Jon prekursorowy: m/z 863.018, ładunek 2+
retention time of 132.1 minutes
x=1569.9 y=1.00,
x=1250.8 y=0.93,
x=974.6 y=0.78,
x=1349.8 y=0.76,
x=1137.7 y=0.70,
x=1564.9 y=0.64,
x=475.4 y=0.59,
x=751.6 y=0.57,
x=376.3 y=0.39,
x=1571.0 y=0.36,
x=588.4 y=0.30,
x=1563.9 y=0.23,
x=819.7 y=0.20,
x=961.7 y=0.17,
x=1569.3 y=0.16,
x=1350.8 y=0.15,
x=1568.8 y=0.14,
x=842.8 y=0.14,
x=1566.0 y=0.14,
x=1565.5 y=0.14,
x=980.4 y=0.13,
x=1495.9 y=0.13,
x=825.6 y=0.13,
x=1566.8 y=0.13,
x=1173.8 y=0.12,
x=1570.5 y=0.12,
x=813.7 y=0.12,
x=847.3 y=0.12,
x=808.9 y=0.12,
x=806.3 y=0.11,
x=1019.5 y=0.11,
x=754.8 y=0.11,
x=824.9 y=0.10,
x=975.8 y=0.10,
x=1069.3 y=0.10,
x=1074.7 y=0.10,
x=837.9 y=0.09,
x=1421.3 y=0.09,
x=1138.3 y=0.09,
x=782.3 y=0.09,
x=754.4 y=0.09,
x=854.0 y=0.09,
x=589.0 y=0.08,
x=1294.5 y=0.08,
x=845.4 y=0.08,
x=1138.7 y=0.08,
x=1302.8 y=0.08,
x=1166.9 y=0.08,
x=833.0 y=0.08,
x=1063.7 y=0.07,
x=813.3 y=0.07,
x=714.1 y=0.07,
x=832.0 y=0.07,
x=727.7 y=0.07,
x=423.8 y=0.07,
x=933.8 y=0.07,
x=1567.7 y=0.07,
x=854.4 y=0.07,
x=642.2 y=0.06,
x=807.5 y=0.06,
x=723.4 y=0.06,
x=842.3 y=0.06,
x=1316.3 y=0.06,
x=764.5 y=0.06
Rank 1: [TMTpro]-AVIYPILVEFTR
How sure: almost certain, 99%
Modifications: a TMTpro tag on the N-terminus
Formula: C77[13C]7H134N16[15N]2O20
Share of listed intensity explained: 48%
Taxon: Mus musculus
Observed mass: 1724.021 Da
Peptide ends: one end was not made by the enzyme
Explained peaks: {"b1": 376.3, "b2": 475.4, "b3": 588.4, "a4": 723.4, "b4": 751.6, "y6": 764.5, "p-H2O^2": 854.0, "a6": 933.8, "b6": 961.7, "y8": 974.6, "y8 M+1": 975.8, "b7": 1074.7, "y9": 1137.7, "b8": 1173.8, "y10": 1250.8, "b9": 1302.8, "y11": 1349.8, "y11 M+1": 1350.8}

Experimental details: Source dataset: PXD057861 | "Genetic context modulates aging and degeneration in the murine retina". The sample is from Mus musculus. Recorded for this sample: material: retina; mixed conditions: nine mouse strains at 4, 12 and 18 months, both sexes, plus pooled carrier channel. The proteins had been digested by trypsin. Instrument: Orbitrap Eclipse (fragmentation by CID). Fragments were measured at unit resolution, so match them within 0.5 m/z.